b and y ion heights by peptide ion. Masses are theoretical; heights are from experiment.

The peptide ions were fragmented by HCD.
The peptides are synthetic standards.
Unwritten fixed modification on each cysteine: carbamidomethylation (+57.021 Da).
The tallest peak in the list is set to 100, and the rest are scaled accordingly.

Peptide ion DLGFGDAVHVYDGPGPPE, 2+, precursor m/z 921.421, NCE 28
229.12 6 b2
245.11 23 y2
286.14 12 b3
342.17 100 y3
399.19 7 y4
433.21 2 b4
490.23 1 b5
496.24 19 y5
553.26 13 y6
605.26 1 b6
668.29 3 y7
673.80 1 b13²⁺
676.29 3 b7
750.84 5 b15²⁺
775.36 2 b8
799.37 3 b16²⁺
807.37 2 y16²⁺
831.35 3 y8
912.42 15 b9
930.42 1 y9
1011.49 11 b10
1067.48 4 y10
1166.55 2 y11
1174.55 7 b11
1237.58 2 y12
1289.58 9 b12
1346.60 11 b13
1352.61 1 y13
1409.63 5 y14
1443.65 2 b14
1500.68 21 b15

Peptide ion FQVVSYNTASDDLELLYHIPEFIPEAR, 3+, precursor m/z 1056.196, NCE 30
175.12 8 y1
246.16 9 y2
276.13 100 b2
375.20 51 y3
472.25 20 y4
474.27 6 b4
585.34 3 y5
604.82 2 y10²⁺
732.40 3 y6
799.44 2 y13²⁺
920.50 3 y15²⁺
958.50 93 y8
978.02 3 y16²⁺
1071.58 19 y9
1079.05 8 y18²⁺
1114.57 7 y19²⁺
1165.09 9 y20²⁺
1208.64 18 y10
1222.11 11 y21²⁺
1303.64 10 y22²⁺
1347.16 22 y23²⁺
1371.71 18 y11
1396.69 11 y24²⁺
1446.23 3 y25²⁺
1484.79 6 y12
1597.87 3 y13

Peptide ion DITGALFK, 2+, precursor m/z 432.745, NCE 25
147.11 3 y1
229.12 20 b2
294.18 10 y2
318.69 3 y6²⁺
330.17 2 b3
407.27 3 y3
478.30 2 y4
535.32 17 y5
636.37 100 y6

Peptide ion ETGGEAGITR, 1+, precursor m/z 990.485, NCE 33
175.12 65 y1
276.17 11 y2
345.14 11 b4
389.25 9 y3
474.18 10 b5
517.31 100 y5
545.22 10 b6
602.24 30 b7
715.33 9 b8
760.39 15 y8
861.44 64 y9

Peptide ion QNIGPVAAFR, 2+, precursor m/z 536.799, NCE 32
175.12 8 y1
243.11 28 b2
322.19 5 y2
330.70 17 y6²⁺
356.19 8 b3
359.21 3 y7²⁺
393.22 12 y3
413.21 1 b4
464.26 31 y4
563.33 10 y5
660.38 56 y6
717.40 100 y7
830.49 31 y8
944.53 5 y9

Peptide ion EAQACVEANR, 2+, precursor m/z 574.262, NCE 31
175.12 10 y1
201.09 6 b2
289.16 10 y2
329.15 18 b3
360.20 30 y3
374.67 7 y6²⁺
400.18 6 b4
410.19 1 y7²⁺
474.22 7 y8²⁺
489.24 63 y4
509.74 2 y9²⁺
588.31 62 y5
748.34 94 y6
819.38 100 y7
947.44 19 y8

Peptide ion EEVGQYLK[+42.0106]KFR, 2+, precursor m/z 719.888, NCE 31
175.12 14 y1
259.09 62 b2
322.19 24 y2
358.16 7 b3
415.18 3 b4
448.77 9 y6²⁺
450.28 28 y3
512.80 7 y7²⁺
541.31 59 y8²⁺
543.24 3 b5
590.85 85 y9²⁺
620.39 41 y4
655.37 13 y10²⁺
706.30 3 b6
733.47 49 y5
819.39 2 b7
896.54 81 y6
989.49 2 b8
1024.59 21 y7
1081.62 100 y8
1180.68 30 y9
1264.66 3 b10

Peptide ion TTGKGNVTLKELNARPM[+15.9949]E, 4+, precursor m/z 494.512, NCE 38
148.06 44 y1
203.10 51 b2
295.10 17 y2
310.15 9 y5²⁺
329.68 7 b7²⁺
380.20 5 b8²⁺
388.22 6 b4
392.15 73 y3
445.24 10 b5
548.25 30 y4
552.28 49 y9²⁺
559.28 41 b6
560.98 4 b16³⁺
565.31 6 b11²⁺
572.64 7 y15³⁺
591.65 7 y16³⁺
608.82 13 y10²⁺
619.29 78 y5
658.35 37 b7
659.35 27 y11²⁺
708.88 9 y12²⁺
733.33 100 y6
759.40 5 b8
794.41 29 y14²⁺
846.41 82 y7
975.46 96 y8
1103.55 35 y9
1216.64 10 y10
1317.68 7 y11

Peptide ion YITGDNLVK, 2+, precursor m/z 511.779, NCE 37
147.11 15 y1
246.18 24 y2
277.15 19 b2
359.27 11 y3
378.20 1 b3
473.31 21 y4
588.34 6 y5
645.36 23 y6
746.40 100 y7
859.49 10 y8

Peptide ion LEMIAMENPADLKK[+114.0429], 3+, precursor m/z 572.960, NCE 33
243.13 100 b2
261.16 26 y1
374.17 39 b3
389.25 36 y2
393.23 48 y6²⁺
450.25 6 y7²⁺
487.26 7 b4
502.33 37 y3
558.30 14 b5
615.81 3 y10²⁺
617.36 57 y4
672.35 3 y11²⁺
688.40 27 y5
785.45 93 y6
818.38 5 b7
899.49 18 y7
932.42 4 b8
1028.54 8 y8
1159.58 7 y9
1230.61 10 y10

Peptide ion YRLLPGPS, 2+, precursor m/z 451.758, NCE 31
203.10 71 y2
260.12 9 y3
320.17 9 b2
357.18 23 y4
433.26 13 b3
546.34 62 b4
700.41 100 b6

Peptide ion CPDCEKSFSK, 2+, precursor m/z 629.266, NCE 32
147.11 46 y1
234.14 100 y2
258.09 9 b2
373.12 35 b3
381.21 13 y3
443.21 11 y7²⁺
468.25 31 y4
500.72 27 y8²⁺
533.15 9 b4
549.25 94 y9²⁺
596.34 22 y5
662.19 7 b5
725.38 19 y6
790.29 8 b6
885.41 32 y7
1000.44 44 y8
1097.49 22 y9
1111.42 11 b9

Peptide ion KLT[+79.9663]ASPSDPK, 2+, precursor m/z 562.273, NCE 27
147.11 3 y1
242.19 6 b2
244.17 100 y2
423.20 3 b3
494.24 3 b4
581.27 5 b5
630.31 3 y6
701.35 7 y7
880.38 73 b8
882.36 2 y8